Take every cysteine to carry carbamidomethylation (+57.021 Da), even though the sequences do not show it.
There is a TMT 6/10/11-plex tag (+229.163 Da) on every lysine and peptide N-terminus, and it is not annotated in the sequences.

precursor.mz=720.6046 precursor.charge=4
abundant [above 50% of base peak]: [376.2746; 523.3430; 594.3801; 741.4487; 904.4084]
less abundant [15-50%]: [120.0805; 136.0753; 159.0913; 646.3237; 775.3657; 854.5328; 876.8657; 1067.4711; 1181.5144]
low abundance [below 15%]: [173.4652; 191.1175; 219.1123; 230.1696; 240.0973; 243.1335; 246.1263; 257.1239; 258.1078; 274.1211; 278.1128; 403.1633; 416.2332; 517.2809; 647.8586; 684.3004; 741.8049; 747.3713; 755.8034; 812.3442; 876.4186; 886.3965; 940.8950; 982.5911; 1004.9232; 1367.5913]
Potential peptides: {"GETEEEYNWCLEQQLFAFK": "99%"}
Modified residues: only the fixed ones; Chemical formula: C125[13C]8H193N27[15N]2O40S; Cleavages seen: 14 of 18; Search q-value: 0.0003; From protein: Adenosylhomocysteinase (CTHT_0031560, G0S4M7); Observed mass: 2878.389 Da
Labelled peaks:
- Imm-F, 120.0805
- Imm-Y, 136.0753
- Imm-W, 159.0913
- internal FA-CO, 191.1175
- internal FA, 219.1123
- whole tag, 230.1696
- internal EQ-H2O, 240.0973
- internal LE, 243.1335
- internal CL-CO, 246.1263
- internal QQ, 257.1239
- internal EQ, 258.1078
- internal CL, 274.1211
- internal YN, 278.1128
- y1, 376.2746
- internal CLE, 403.1633
- b2, 416.2332
- b3, 517.2809
- y2, 523.3430
- y3, 594.3801
- b4, 646.3237
- y4, 741.4487
- a5, 747.3713
- b5, 775.3657
- y5, 854.5328
- a6, 876.4186
- b6-H2O, 886.3965
- b6, 904.4084
- y6, 982.5911
- b7, 1067.4711
- b8, 1181.5144
- b9, 1367.5913

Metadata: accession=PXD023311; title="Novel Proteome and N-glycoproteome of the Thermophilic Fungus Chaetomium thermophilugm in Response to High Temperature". The sample was prepared from Thermochaetoides thermophila. Sample conditions: strain: CGMCC 3.17990; material: mycelium; medium: CCM medium; time: 3 days growth; temperature: 30, 50 and 55 °C mixed in one TMT set; fraction: 12. Cleaved with trypsin. Recorded with HCD fragmentation (instrument: Q Exactive Plus).